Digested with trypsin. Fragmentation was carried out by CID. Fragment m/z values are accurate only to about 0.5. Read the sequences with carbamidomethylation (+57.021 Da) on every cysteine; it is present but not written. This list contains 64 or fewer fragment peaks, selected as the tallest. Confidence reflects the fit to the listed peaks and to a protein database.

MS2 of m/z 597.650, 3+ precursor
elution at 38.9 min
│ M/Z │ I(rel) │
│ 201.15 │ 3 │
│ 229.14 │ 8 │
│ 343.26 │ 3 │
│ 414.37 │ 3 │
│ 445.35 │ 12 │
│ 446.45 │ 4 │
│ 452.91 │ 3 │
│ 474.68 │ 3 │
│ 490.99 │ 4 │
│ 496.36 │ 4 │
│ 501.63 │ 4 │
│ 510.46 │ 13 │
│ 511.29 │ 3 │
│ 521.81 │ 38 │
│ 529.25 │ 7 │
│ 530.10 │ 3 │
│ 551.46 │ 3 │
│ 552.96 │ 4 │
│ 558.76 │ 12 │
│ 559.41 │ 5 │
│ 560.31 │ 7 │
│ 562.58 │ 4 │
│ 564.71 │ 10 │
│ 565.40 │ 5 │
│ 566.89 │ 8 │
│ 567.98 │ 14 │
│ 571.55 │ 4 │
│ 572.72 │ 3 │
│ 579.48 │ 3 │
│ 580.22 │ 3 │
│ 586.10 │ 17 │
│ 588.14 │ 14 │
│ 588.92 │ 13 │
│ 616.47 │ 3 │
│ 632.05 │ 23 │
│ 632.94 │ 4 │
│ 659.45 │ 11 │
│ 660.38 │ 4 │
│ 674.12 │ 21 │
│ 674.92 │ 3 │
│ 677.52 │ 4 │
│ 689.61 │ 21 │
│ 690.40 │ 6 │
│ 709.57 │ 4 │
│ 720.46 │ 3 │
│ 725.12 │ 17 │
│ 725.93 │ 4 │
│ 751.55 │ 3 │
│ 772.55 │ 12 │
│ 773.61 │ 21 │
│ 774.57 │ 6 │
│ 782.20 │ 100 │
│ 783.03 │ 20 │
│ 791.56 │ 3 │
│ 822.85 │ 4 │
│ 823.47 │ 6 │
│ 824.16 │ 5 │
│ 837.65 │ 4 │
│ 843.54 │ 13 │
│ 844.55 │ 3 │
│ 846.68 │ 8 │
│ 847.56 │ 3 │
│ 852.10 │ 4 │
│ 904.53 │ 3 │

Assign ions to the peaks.
445.35 y4; 560.31 y5; 659.45 y6; 772.55 y7; 843.54 y8; 490.99 y9 2+; 567.98 y11 2+; 632.05 y12 2+; 689.61 y13 2+; 725.12 y14 2+; 782.20 y15 2+; 521.81 y15 3+; 846.68 y16 2+; 564.71 y16 3+; 229.14 b2; 343.26 b3; 529.25 b5; 566.89 b11 2+; 616.47 b12 2+; 674.12 b13 2+; 201.15 a2; 510.46 b10 2+ or y10-H2O 2+; 446.45 y4 M+1; 530.10 b5 M+1; 660.38 y6 M+1; 844.55 y8 M+1

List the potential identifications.
VENADKPGHAIVDVAQK 99%

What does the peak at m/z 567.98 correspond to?
m/z 567.98, ion y11 2+, the last 11 residues (PGHAIVDVAQK), charge 2+.

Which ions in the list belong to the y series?
y4, y5, y6, y7, y8, y9, y11, y12, y13, y14, y15 and y16.

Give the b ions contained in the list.
b2, b3, b5, b11, b12 and b13.

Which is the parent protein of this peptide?
UspA domain-containing protein (A0A8W8LZT9), residues 97 to 113; number of other genes with the same peptide: 5.